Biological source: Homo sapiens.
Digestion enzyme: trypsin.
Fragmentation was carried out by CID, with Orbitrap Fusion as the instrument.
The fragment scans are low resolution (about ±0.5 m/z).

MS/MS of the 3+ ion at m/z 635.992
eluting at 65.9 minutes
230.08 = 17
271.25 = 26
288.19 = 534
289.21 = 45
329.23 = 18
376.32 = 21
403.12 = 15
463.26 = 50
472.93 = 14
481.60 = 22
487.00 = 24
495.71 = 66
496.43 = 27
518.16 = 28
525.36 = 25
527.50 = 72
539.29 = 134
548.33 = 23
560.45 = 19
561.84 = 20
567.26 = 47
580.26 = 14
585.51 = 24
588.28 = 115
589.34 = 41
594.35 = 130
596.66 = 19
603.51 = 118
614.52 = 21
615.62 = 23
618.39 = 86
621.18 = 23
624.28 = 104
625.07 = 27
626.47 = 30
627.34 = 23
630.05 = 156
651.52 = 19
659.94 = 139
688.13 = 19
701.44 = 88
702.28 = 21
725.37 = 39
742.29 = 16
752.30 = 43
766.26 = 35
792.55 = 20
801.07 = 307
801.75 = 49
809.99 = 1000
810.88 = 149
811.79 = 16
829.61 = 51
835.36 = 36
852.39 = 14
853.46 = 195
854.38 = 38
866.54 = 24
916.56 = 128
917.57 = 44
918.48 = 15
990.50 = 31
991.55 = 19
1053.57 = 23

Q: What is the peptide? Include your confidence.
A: (+229.16)-SSYASQHSQLGQDLR
How sure: 99%

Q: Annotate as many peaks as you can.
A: 271.25: y2-NH3+, 288.19: y2+, 376.32: a2+, 527.50: y9++, 539.29: a3+ or b8++, 567.26: b3+, 588.28: y5+, 589.34: y5+ M+1, 594.35: b9-H2O++, 603.51: b9++, 630.05: precursor-H2O+++, 659.94: b10++, 701.44: y6+, 702.28: y6+ M+1, 725.37: b5+, 801.07: b13-H2O++, 809.99: b13++, 829.61: y7+, 835.36: b6-H2O+, 853.46: b6+, 854.38: b6+ M+1, 866.54: b14++, 916.56: y8+, 917.57: y8+ M+1, 990.50: b7+, 991.55: b7+ M+1, 1053.57: y9+

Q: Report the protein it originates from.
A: Plakophilin-4 (PKP4, Q99569), residues 388 to 402.

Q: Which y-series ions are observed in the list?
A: y2, y5, y6, y7, y8 and y9.